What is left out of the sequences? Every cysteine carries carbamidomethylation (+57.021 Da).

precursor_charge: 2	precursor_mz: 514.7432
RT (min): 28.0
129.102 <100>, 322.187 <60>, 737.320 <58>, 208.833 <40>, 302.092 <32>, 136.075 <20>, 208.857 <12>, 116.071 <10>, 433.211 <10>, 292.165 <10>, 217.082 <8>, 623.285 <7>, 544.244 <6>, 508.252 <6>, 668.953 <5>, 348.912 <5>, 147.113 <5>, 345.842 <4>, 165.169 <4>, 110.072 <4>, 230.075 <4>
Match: YKNDADFR [99%]
Mods: none
Backbone bonds with an ion: 5 of 7
Organism: Liquorilactobacillus hordei
Measured neutral mass: 1027.472 Da
Interpreted peaks: 322.187 y2; 508.252 y4; 623.285 y5; 737.320 y6; 433.211 y7²⁺; 292.165 b2; 230.075 ND internal; 136.075 Y immonium

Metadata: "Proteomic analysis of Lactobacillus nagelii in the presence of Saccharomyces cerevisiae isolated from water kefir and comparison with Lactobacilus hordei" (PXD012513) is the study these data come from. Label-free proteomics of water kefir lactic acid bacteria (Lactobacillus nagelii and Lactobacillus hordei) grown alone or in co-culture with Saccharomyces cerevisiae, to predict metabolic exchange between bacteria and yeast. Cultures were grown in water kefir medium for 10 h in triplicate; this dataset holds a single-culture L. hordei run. Recorded for this sample: organism: Liquorilactobacillus hordei; strain: TMW 1.1822; material: whole culture cells; treatment: none (single culture); time: 10 hour; medium: water kefir medium. The digesting enzyme was trypsin. MS/MS on Q Exactive HF, fragmentation by HCD.